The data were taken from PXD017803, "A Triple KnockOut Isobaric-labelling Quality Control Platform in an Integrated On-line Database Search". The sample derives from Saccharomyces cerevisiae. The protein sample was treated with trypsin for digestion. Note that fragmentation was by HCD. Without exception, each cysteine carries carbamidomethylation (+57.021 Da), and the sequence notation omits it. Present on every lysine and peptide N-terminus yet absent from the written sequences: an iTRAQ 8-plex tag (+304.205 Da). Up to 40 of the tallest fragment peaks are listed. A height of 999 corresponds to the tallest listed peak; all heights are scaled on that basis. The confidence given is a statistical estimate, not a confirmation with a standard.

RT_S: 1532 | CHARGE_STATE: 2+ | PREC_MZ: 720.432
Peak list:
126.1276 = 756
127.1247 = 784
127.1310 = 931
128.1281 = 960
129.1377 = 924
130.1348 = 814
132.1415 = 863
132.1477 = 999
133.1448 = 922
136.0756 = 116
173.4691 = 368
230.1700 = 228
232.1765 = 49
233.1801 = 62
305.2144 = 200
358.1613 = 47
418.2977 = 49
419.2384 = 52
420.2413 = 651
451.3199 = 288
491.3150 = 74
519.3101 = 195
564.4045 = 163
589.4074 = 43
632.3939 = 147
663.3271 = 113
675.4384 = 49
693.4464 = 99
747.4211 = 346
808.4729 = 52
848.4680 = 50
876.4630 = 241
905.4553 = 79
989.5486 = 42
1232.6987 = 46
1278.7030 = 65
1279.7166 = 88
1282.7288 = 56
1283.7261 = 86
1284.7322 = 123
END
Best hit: DVLDELK
Est. probability: 0.99
Modifications: only the fixed ones
Calculated monoisotopic mass: 1438.8493 Da
Bonds covered: 6 of 6
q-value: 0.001
From protein: Eukaryotic translation initiation factor 2 subunit alpha (SUI2, P20459)
Protein positions: 164-170
Species: Saccharomyces cerevisiae
Order not shown by the fragments: none
Peaks accounted for: [(420.2413, "b1"), (747.4211, "b4"), (451.3199, "y1"), (876.4630, "b5"), (305.2144, "tag ion"), (519.3101, "b2"), (564.4045, "y2"), (632.3939, "b3"), (693.4464, "y3"), (491.3150, "a2"), (808.4729, "y4"), (848.4680, "a5"), (675.4384, "y3-H2O"), (989.5486, "b6")]